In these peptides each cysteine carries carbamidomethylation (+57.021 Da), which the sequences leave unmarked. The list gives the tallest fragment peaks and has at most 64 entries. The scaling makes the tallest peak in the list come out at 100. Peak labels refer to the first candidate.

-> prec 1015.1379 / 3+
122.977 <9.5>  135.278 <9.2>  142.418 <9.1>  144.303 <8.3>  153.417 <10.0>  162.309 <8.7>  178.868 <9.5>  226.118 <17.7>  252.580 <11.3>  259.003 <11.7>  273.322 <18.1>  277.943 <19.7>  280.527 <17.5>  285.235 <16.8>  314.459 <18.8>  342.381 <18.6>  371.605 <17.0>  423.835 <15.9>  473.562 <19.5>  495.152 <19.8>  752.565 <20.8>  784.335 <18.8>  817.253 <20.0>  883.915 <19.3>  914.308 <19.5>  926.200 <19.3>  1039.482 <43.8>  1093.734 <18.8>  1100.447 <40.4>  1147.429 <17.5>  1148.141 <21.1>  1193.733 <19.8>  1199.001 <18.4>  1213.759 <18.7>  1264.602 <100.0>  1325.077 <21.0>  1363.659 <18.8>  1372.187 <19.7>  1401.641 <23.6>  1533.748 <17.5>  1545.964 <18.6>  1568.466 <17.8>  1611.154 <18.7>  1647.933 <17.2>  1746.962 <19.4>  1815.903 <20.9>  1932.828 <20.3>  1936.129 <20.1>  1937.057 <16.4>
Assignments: b14++ = 784.335, y8 = 1039.482, b9 = 1100.447, y10 = 1264.602, y11 = 1363.659, y13 = 1533.748
Top hit: SYTM(ox)MGRQEPGQQGIVPQLCEDLFSR (long shot); alternatively SYTMM(ox)GRQEPGQQGIVPQLCEDLFSR (long shot)
Measured neutral mass: 3042.392 Da

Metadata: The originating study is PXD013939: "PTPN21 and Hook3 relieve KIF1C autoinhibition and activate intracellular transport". Origin (species): Homo sapiens. The sample: material: purified recombinant KIF1C-GFP; treatment: none (KIF1C alone); salt: 150 mM NaCl. The protease used was trypsin. Mass spectrometer used: Orbitrap Fusion.